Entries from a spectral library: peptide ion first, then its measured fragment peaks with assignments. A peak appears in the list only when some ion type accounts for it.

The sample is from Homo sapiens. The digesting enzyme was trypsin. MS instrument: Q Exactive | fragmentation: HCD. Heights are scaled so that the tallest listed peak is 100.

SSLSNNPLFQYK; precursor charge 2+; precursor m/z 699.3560
• 120.080|32.4 immonium F
• 129.102|34.7 y1-H2O
• 130.086|18.0 y1-NH3
• 136.076|42.8 immonium Y
• 147.076|8.5 a2
• 147.113|28.2 y1
• 157.061|9.9 b2-H2O
• 175.071|22.4 b2
• 270.145|40.0 b3-H2O
• 288.157|8.0 b3
• 310.177|47.7 y2
• 316.124|7.8 internal SNN
• 325.187|12.0 internal NPL
• 358.210|8.5 internal PLF
• 420.221|24.1 y3-H2O
• 421.209|15.0 y3-NH3
• 438.233|18.0 y3
• 486.270|26.8 internal PLFQ
• 585.305|53.3 y4
• 649.335|15.6 internal PLFQY
• 795.440|100.0 y6
• 909.484|17.2 y7
• 1023.518|22.9 y8
• 1110.559|41.5 y9
Confidence in the match: 0.99

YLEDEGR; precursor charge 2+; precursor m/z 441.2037
• 136.076|100.0 immonium Y
• 158.092|5.3 y1-NH3
• 175.119|5.3 y1
• 187.070|1.3 internal EG
• 215.114|3.1 y2-NH3
• 215.139|2.7 internal LE-CO
• 227.065|2.2 internal ED-H2O
• 232.140|18.2 y2
• 243.134|2.2 internal LE
• 245.078|2.0 internal ED
• 249.160|62.5 a2
• 277.156|6.6 b2
• 343.172|2.6 y3-H2O
• 361.183|35.6 y3
• 459.187|1.8 y4-NH3
• 476.209|17.5 y4
• 587.239|17.1 y5-H2O
• 588.231|4.1 y5-NH3
• 605.251|66.4 y5
• 718.334|27.8 y6
Confidence in the match: 0.99